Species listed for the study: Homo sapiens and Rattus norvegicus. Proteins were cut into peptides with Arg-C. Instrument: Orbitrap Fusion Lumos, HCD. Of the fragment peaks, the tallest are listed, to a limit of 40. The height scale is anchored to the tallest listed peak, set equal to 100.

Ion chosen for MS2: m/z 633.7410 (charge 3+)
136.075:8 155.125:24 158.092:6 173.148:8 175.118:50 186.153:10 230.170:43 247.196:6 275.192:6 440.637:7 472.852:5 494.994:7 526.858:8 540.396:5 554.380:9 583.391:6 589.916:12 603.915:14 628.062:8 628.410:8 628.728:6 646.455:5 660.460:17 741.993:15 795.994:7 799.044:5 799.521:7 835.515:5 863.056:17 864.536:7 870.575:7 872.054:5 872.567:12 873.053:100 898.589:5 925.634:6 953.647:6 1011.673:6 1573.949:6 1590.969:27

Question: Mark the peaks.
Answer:
  175.118 y1
  230.170 whole tag
  660.460 b5++
  863.056 b8++
  741.993 b6++
  603.915 b4++
  554.380 b3++
  136.075 immonium Y
  628.062 prec-NH3+++
  158.092 y1-NH3
  472.852 b2++

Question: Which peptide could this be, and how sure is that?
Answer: [TMT6plex]-K[TMT6plex]K[TMT6plex]YVIYIER
Estimated confidence: 0.99

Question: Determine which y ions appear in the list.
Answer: y1.